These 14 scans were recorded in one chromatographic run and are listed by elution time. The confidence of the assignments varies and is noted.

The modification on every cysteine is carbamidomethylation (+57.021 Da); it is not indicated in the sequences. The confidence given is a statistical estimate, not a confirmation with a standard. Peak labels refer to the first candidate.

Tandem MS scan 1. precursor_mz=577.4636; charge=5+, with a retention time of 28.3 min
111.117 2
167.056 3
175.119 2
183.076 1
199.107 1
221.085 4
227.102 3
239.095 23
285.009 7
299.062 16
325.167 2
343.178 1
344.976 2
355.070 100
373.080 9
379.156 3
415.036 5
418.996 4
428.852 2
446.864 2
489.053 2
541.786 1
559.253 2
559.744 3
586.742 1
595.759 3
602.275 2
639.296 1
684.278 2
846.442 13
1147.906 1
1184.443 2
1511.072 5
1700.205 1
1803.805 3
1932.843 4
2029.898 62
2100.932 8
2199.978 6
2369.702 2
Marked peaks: 175.119 -> y_1 | 846.442 -> y_6 | 1803.805 -> y_14 | 1932.843 -> y_15 | 2029.898 -> y_16 | 2100.932 -> y_17 | 2199.978 -> y_18 | 684.278 -> b_6 | 183.076 -> b_2-H2O
Ranking:
1. EAEPEQVAPETPEDRDEDEREEKR [90%]
Modified residues: none | Chemical formula: C116H183N35O51 | Monoisotopic mass: 2882.2802 Da | Precursor error: +0.5 ppm | Backbone bonds with an ion: 7 of 23 | Order not fixed by the main ion series: E1-Q6, T11-D18, E19-K23

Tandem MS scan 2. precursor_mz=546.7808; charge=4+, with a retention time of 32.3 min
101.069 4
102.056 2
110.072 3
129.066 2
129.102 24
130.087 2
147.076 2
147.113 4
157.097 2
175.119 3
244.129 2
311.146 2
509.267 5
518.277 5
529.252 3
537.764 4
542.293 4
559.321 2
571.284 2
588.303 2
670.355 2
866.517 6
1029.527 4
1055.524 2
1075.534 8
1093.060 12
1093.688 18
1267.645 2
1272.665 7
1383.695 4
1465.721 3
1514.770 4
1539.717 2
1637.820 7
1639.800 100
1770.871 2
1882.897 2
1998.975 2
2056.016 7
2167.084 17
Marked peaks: 147.113 -> y_1 | 588.303 -> y_5 | 1272.665 -> y_12 | 1514.770 -> y_14 | 1770.871 -> y_17 | 1998.975 -> y_19 | 2056.016 -> y_20 | 542.293 -> b_6 | 670.355 -> b_7 | 129.102 -> y_1-H2O | 130.087 -> y_1-NH3 | 571.284 -> y_5-NH3 | 1383.695 -> y_13-NH3 | 1882.897 -> y_18-NH3 | 1465.721 -> b_15-NH3 | 102.056 -> E immonium
Ranking:
1. KGVEGAQNQGKKGEANQNQAK [90%]
Modified residues: none | Chemical formula: C88H150N32O33 | Monoisotopic mass: 2183.1043 Da | Precursor error: -4.7 ppm | Backbone bonds with an ion: 8 of 20 | Order not fixed by the main ion series: V3-E4, G5-A6, N8-Q9, G10-N16, Q17-A20

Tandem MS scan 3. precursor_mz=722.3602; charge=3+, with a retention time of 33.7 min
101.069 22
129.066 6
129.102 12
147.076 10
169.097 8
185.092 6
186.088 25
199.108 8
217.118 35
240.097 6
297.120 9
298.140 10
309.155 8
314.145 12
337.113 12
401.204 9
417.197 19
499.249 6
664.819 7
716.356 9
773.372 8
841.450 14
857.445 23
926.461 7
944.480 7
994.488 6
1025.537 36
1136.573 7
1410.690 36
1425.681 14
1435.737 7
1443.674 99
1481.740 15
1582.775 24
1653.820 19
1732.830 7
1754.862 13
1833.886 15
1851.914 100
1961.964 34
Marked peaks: 417.197 -> y_4 | 716.356 -> y_7 | 1410.690 -> y_13 | 1481.740 -> y_14 | 1582.775 -> y_15 | 1653.820 -> y_16 | 1754.862 -> y_17 | 1851.914 -> y_18 | 926.461 -> y_18 2+ | 186.088 -> b_2 | 314.145 -> b_3 | 1961.964 -> y_19-H2O | 297.120 -> b_3-NH3 | 169.097 -> int(AP) | 199.108 -> int(PT) | 298.140 -> int(PAE) | 101.069 -> Q immonium
Ranking:
1. GQQPTATAPTRPQDGNKPAET [90%]
Modified residues: none | Chemical formula: C89H145N29O34 | Monoisotopic mass: 2164.0509 Da | Precursor error: +3.6 ppm | Backbone bonds with an ion: 9 of 20 | Order not fixed by the main ion series: G1-Q2, P9-D14, G15-K17, P18-T21

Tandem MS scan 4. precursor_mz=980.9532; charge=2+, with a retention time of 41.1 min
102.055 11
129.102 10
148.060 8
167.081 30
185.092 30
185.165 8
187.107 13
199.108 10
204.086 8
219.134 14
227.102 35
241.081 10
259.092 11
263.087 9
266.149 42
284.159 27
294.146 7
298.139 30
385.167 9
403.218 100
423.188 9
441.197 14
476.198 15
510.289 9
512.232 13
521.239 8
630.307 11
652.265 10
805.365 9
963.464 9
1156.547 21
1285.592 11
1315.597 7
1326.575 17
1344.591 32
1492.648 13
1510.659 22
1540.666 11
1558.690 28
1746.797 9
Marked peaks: 219.134 -> y_2 | 403.218 -> y_4 | 805.365 -> y_8 | 1746.797 -> y_18 | 441.197 -> b_4 | 512.232 -> b_5 | 1156.547 -> b_12 | 1285.592 -> b_13 | 1558.690 -> b_16 | 102.055 -> y_1-H2O | 294.146 -> b_3-H2O | 423.188 -> b_4-H2O | 1540.666 -> b_16-H2O | 187.107 -> a_2 | 284.159 -> a_3 | 167.081 -> int(PS-H2O) | 185.092 -> int(PS) | 199.108 -> int(TP) | 227.102 -> int(PE) | 298.139 -> int(PEA)
Ranking:
1. (ac)-ATPEASGSGEKVEGSEPSVT [90%]
Modified residues: acetylation on the N-terminus | Chemical formula: C80H129N21O36 | Monoisotopic mass: 1959.8909 Da | Precursor error: +0.5 ppm | Backbone bonds with an ion: 7 of 19 | Order not fixed by the main ion series: A1-T2, P3-E4, S6-V12, G14-E16, P17-S18, V19-T20

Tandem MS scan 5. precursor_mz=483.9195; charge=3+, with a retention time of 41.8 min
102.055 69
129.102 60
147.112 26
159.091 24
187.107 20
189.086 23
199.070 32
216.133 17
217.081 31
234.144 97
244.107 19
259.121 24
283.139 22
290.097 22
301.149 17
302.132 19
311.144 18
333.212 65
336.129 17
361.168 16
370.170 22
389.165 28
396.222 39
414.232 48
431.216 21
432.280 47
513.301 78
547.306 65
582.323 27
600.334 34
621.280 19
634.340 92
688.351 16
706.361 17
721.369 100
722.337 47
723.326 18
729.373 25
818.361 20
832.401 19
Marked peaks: 147.112 -> y_1 | 234.144 -> y_2 | 333.212 -> y_3 | 432.280 -> y_4 | 547.306 -> y_5 | 634.340 -> y_6 | 721.369 -> y_7 | 301.149 -> b_3 | 414.232 -> b_4 | 513.301 -> b_5 | 600.334 -> b_6 | 729.373 -> b_7 | 129.102 -> y_1-H2O | 216.133 -> y_2-H2O | 832.401 -> y_8-H2O | 283.139 -> b_3-H2O | 396.222 -> b_4-H2O | 582.323 -> b_6-H2O | 187.107 -> int(VS) | 189.086 -> int(SE-CO) | 199.070 -> int(SE-H2O) | 217.081 -> int(SE) | 290.097 -> int(SSD) | 302.132 -> int(SDV) | 389.165 -> int(SSDV) | 102.055 -> E immonium
Ranking:
1. DGKLVSESSDVVSK [99%]
Modified residues: none | Chemical formula: C60H104N16O25 | Monoisotopic mass: 1448.7359 Da | Precursor error: +0.6 ppm | Backbone bonds with an ion: 11 of 13 | Order not fixed by the main ion series: D1-K3

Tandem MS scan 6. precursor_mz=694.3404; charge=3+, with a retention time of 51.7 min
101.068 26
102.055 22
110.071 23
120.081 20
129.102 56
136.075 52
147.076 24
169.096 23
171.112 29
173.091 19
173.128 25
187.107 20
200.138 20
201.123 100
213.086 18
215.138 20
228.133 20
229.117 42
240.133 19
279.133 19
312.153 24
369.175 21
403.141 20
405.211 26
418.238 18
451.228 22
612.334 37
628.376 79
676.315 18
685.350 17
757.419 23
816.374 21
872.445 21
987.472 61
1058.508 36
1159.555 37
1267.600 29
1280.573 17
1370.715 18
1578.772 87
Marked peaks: 816.374 -> y_7 | 1578.772 -> y_14 | 228.133 -> b_2 | 200.138 -> a_2 | 110.071 -> H immonium
Ranking:
1. QVGSMPPAQQQITSGQMHR [60%]
2. something unlisted [40%]

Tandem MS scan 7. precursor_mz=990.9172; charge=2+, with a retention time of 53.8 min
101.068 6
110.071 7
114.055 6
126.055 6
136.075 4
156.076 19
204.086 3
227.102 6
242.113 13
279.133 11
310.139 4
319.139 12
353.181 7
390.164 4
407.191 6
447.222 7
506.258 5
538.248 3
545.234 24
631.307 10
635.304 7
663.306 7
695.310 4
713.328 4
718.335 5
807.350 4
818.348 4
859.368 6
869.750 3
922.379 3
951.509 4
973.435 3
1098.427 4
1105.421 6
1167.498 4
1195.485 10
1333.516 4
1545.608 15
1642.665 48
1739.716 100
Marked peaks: 156.076 -> y_1 | 319.139 -> y_2 | 545.234 -> y_4 | 818.348 -> y_6 | 1105.421 -> y_9 | 1545.608 -> y_13 | 1642.665 -> y_14 | 1739.716 -> y_15 | 114.055 -> b_1 | 242.113 -> b_2 | 227.102 -> int(PE) | 310.139 -> int(PPD) | 390.164 -> int(PEY) | 407.191 -> int(PPPD) | 506.258 -> int(PPPDV) | 538.248 -> int(PPDVE) | 635.304 -> int(PPPDVE) | 110.071 -> H immonium | 136.075 -> Y immonium
Ranking:
1. (ac)-AQPPPDVEGDDCLPEYH [99%]
Modified residues: acetylation on the N-terminus | Chemical formula: C85H121N21O32S | Monoisotopic mass: 1979.8207 Da | Precursor error: -0.4 ppm | Backbone bonds with an ion: 9 of 16 | Order not fixed by the main ion series: P5-E8, G9-D11, C12-L13, P14-E15

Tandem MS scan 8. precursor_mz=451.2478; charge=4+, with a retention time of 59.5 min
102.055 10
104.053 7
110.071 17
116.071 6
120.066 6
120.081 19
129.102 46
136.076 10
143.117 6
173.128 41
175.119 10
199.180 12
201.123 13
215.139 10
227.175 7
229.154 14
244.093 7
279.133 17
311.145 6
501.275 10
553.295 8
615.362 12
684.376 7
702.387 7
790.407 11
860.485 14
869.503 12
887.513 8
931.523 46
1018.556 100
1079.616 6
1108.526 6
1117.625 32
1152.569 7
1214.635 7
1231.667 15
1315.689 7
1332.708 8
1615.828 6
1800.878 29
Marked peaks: 860.485 -> y_7 | 931.523 -> y_8 | 1018.556 -> y_9 | 1117.625 -> y_10 | 1231.667 -> y_11 | 1332.708 -> y_12 | 227.175 -> b_2 | 1214.635 -> y_11-NH3 | 1315.689 -> y_12-NH3 | 553.295 -> b_5-H2O | 199.180 -> a_2 | 244.093 -> int(DQ) | 104.053 -> M immonium
Ranking:
1. ILDQTNVSAAAQRRKM [90%]
Modified residues: none | Chemical formula: C74H132N26O24S | Monoisotopic mass: 1800.9629 Da | Precursor error: -0.4 ppm | Backbone bonds with an ion: 7 of 15 | Order not fixed by the main ion series: D3-Q4, A10-M16

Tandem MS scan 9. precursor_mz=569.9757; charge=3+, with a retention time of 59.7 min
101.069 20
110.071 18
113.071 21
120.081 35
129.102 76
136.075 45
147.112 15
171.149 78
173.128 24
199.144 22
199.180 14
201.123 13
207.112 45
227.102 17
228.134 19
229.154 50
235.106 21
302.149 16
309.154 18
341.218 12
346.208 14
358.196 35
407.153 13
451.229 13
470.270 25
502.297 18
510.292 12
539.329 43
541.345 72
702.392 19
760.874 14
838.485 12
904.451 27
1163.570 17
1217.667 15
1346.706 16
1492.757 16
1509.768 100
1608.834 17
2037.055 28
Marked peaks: 147.112 -> y_1 | 346.208 -> y_3 | 502.297 -> y_5 | 1217.667 -> y_11 | 1346.706 -> y_12 | 1509.768 -> y_13 | 1608.834 -> y_14 | 199.144 -> b_2 | 129.102 -> y_1-H2O | 171.149 -> a_2 | 228.134 -> int(GVA) | 341.218 -> int(LGVA) | 407.153 -> int(YEN) | 101.069 -> Q immonium | 136.075 -> Y immonium
Ranking:
1. VVYENMKQTLGVAQK [99%]
Modified residues: none | Chemical formula: C75H126N20O23S | Monoisotopic mass: 1706.9025 Da | Precursor error: +1.6 ppm | Backbone bonds with an ion: 7 of 14 | Order not fixed by the main ion series: N5-L10, G11-V12, A13-Q14

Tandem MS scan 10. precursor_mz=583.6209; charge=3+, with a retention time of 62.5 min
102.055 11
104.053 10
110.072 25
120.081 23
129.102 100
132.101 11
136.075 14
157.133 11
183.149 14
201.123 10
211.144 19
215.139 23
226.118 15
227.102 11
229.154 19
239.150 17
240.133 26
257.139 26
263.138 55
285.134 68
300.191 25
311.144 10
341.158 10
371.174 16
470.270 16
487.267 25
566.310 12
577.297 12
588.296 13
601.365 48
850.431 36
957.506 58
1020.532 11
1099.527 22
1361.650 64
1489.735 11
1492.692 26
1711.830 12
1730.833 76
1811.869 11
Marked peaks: 263.138 -> y_2 | 850.431 -> y_7 | 1020.532 -> y_9 | 1361.650 -> y_12 | 1492.692 -> y_13 | 239.150 -> b_2-H2O | 240.133 -> b_2-NH3 | 120.081 -> b_2-H2O 2+ | 371.174 -> b_3-NH3 | 102.055 -> E immonium | 104.053 -> M immonium
Ranking:
1. QKMPEDGLSEDKKPF [90%]
Modified residues: none | Chemical formula: C76H121N19O26S | Monoisotopic mass: 1747.8451 Da | Precursor error: -2.4 ppm | Backbone bonds with an ion: 5 of 14 | Order not fixed by the main ion series: Q1-K2, P4-D6, G7-L8, S9-K13, P14-F15

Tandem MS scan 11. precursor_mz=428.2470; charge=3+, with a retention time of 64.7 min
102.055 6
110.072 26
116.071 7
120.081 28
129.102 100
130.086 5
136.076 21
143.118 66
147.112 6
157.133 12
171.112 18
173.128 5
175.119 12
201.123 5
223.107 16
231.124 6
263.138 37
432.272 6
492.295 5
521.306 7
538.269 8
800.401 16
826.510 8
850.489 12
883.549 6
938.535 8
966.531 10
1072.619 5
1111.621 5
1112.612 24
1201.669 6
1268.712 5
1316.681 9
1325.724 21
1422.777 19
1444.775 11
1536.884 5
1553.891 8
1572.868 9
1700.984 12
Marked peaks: 263.138 -> y_2 | 800.401 -> y_7 | 1112.612 -> y_10 | 171.112 -> b_2 | 231.124 -> y_4-NH3 2+ | 143.118 -> a_2 | 110.072 -> H immonium | 120.081 -> F immonium
Ranking:
1. GLALKHANSKPF [90%]
Modified residues: none | Chemical formula: C59H95N17O15 | Monoisotopic mass: 1281.7194 Da | Precursor error: -0.1 ppm | Backbone bonds with an ion: 3 of 11 | Order not fixed by the main ion series: G1-L2, A3-K5, H6-K10, P11-F12

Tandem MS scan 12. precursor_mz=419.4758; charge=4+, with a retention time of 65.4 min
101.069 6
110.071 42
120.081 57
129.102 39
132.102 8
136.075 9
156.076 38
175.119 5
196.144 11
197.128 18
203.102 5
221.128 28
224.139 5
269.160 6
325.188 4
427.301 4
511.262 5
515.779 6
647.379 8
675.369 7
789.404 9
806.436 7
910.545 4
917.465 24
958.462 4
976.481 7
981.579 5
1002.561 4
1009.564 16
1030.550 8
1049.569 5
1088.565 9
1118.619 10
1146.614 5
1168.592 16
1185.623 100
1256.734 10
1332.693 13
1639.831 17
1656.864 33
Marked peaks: 156.076 -> y_1 | 269.160 -> y_2 | 511.262 -> y_4 | 1088.565 -> y_9 | 1185.623 -> y_10 | 1332.693 -> y_11 | 1168.592 -> y_10-NH3 | 224.139 -> b_2-H2O | 325.188 -> b_3-H2O | 1009.564 -> b_9-H2O | 1146.614 -> b_10-H2O | 675.369 -> int(PNRLGH) | 110.071 -> H immonium | 120.081 -> F immonium
Ranking:
1. QLTFPNRLGHNQLH [90%]
Modified residues: none | Chemical formula: C74H115N25O20 | Monoisotopic mass: 1673.8750 Da | Precursor error: -0.6 ppm | Backbone bonds with an ion: 6 of 13 | Order not fixed by the main ion series: Q1-T3, N6-H10, N11-Q12

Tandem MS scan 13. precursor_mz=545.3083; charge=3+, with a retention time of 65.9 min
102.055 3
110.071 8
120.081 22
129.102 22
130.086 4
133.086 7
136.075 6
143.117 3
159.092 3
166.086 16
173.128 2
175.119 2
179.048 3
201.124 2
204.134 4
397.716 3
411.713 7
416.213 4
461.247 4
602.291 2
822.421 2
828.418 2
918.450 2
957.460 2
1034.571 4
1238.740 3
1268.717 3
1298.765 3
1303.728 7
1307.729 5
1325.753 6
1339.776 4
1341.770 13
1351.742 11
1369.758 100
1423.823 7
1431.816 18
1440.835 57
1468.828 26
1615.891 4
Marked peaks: 166.086 -> y_1 | 397.716 -> y_7 2+ | 1303.728 -> y_11 | 1431.816 -> y_12 | 1369.758 -> b_12 | 1468.828 -> b_13 | 1351.742 -> b_12-H2O | 1341.770 -> a_12 | 1440.835 -> a_13 | 120.081 -> F immonium
Ranking:
1. TTKKRPQRATSNVF [90%]
Modified residues: none | Chemical formula: C70H120N24O21 | Monoisotopic mass: 1632.9060 Da | Precursor error: -1.8 ppm | Backbone bonds with an ion: 5 of 13 | Order not fixed by the main ion series: K4-Q7, R8-N12
Likely also present: VRSQVDHVIWPDGK (3+, m/z 545.96): 204.134 -> y_2 | 416.213 -> y_4 | 602.291 -> y_5 | 822.421 -> b_7 | 1034.571 -> b_9

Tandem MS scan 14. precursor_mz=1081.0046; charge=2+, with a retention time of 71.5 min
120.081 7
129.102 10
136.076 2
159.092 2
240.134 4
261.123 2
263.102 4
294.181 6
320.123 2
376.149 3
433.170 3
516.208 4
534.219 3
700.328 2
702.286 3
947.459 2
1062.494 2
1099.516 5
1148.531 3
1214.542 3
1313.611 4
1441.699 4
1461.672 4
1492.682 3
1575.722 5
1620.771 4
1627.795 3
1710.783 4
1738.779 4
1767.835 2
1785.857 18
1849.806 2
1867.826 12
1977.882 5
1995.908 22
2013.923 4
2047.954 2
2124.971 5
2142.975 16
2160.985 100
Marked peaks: 294.181 -> y_2 | 700.328 -> y_5 | 1099.516 -> y_8 | 1214.542 -> y_9 | 1313.611 -> y_10 | 1441.699 -> y_11 | 1627.795 -> y_12 | 1785.857 -> y_14 | 2047.954 -> y_16 | 261.123 -> b_2 | 376.149 -> b_3 | 433.170 -> b_4 | 534.219 -> b_5 | 947.459 -> b_8 | 1062.494 -> b_9 | 1461.672 -> b_12 | 1575.722 -> b_13 | 1738.779 -> b_14 | 1867.826 -> b_15 | 1995.908 -> b_16 | 1767.835 -> y_14-H2O | 516.208 -> b_5-H2O | 702.286 -> b_6-H2O | 1849.806 -> b_15-H2O | 1977.882 -> b_16-H2O | 1710.783 -> a_14 | 2160.985 -> precursor | 263.102 -> int(FD) | 320.123 -> int(FDG) | 120.081 -> F immonium | 136.076 -> Y immonium | 159.092 -> W immonium
Ranking:
1. (ac)-AFDGTWKVDRNENYEKF [99%]
Modified residues: acetylation on the N-terminus | Chemical formula: C98H137N25O31 | Monoisotopic mass: 2159.9912 Da | Precursor error: +1.6 ppm | Backbone bonds with an ion: 14 of 16 | Order not fixed by the main ion series: R10-E12

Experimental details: This sample is of Mus musculus origin. The samples were not digested with a protease. Acquisition was done on Q Exactive.